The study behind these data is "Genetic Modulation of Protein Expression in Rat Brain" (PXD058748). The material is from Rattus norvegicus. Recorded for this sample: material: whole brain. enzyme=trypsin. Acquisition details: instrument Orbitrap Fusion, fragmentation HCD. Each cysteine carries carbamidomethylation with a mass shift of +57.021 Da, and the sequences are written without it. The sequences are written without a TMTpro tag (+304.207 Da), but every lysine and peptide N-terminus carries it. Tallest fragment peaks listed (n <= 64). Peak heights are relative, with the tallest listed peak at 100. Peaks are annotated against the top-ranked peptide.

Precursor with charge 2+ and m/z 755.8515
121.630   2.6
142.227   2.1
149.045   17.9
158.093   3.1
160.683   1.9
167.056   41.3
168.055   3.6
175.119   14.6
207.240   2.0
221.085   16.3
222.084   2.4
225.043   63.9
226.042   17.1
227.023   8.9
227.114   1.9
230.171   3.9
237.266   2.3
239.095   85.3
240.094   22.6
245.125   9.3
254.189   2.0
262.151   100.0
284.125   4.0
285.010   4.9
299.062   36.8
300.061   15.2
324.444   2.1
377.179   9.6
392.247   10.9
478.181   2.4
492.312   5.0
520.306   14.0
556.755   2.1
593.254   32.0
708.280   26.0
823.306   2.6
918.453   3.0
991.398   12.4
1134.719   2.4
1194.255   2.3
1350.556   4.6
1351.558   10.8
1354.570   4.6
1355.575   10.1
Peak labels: y1 +R (175.119), y2 +S (262.151), y3 +D (377.179), y5 +SE (593.254), y6 +D (708.280), y7 +D (823.306), y9 +PA (991.398), b1 +S (392.247), b2 +Q (520.306), b6 (918.453), y1-NH3 (158.093), y2-NH3 (245.125), a2 (492.312), internal-PAD (284.125)
First choice: SQPADDSEDSR
Confidence: 99%
Modified residues: only the fixed ones; Explained intensity: 38%; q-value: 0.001